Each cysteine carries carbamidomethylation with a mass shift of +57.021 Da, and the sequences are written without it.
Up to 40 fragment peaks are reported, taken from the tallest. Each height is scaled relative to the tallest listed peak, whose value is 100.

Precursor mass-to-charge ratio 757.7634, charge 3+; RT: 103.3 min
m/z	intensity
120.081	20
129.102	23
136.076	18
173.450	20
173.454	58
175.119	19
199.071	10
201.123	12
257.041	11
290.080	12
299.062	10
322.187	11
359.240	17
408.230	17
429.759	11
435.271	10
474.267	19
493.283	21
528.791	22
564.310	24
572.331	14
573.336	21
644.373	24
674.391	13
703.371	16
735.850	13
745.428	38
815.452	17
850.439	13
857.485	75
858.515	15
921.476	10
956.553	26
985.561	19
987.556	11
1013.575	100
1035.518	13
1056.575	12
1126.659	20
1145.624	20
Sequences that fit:
1. KTM[+15.9949]LLAAIESALGVVNAVDIAR: almost certain
Theoretical neutral mass: 2270.2668 Da | Error: +0.7 ppm | Bond coverage: 13 of 21 | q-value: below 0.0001 | Protein: Citrate lyase subunit beta (citE, A0AA86ANL9) | Protein positions: 122-143 | Residues whose order the peaks leave open: K1-A6, S10-A11, V15-N16, I20-A21
Annotated peaks:
- y1, 175.119
- y3, 359.240
- b8^2+, 429.759
- y4, 474.267
- b10-H2O^2+, 528.791
- b11-H2O^2+, 564.310
- y5, 573.336
- y6, 644.373
- b6, 674.391
- b7, 745.428
- y8, 857.485
- b8, 858.515
- y9, 956.553
- b9, 987.556
- y10, 1013.575
- b10-H2O, 1056.575
- y11, 1126.659
- b11, 1145.624

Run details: Species listed for the study: Sulfurospirillum multivorans and Sulfurospirillum cavolei NBRC 109482. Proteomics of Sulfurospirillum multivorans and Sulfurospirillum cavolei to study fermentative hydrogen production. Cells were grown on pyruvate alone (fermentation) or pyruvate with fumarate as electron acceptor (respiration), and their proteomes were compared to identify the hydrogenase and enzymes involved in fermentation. Experimental condition: material: cells; extract: crude extract, short SDS gel cleanup. Proteolysis was carried out with trypsin. Spectra were acquired by HCD fragmentation; the instrument was Orbitrap Fusion.